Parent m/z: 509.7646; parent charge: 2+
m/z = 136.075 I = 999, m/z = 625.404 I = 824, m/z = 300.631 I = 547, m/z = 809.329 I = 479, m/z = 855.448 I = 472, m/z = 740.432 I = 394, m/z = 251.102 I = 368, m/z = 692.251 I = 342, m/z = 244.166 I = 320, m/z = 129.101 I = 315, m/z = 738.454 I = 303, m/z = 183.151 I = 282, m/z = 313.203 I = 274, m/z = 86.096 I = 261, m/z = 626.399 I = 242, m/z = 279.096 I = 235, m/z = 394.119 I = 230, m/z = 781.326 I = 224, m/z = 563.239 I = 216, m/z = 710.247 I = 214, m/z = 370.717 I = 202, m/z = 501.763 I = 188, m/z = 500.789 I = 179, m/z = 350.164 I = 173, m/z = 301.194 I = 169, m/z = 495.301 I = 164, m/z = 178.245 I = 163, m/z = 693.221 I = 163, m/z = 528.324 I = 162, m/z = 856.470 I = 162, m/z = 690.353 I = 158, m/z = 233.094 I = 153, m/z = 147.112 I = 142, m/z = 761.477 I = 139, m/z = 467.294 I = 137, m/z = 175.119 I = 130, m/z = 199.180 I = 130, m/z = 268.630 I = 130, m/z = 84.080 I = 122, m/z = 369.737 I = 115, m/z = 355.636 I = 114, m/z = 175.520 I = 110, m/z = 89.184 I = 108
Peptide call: YDDPVKGPK
Posterior probability: 0.98
Formula: C46H71N11O15
Theoretical neutral mass: 1017.5131 Da
Matched intensity: 45%
Cleavages seen: 5 of 8
Observed mass: 1017.515 Da
Assigned peaks:
  136.08 immonium Y
  625.40 y6
  855.45 y8
  740.43 y7
  251.10 a2
  244.17 y2
  129.10 y1-18
  313.20 y6^2
  279.10 b2
  394.12 b3
  370.72 y7^2
  147.11 y1
  84.08 immonium K-17

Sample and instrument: The sample: organism: Saccharomyces cerevisiae. Digest: trypsin. How were the ions fragmented? By HCD.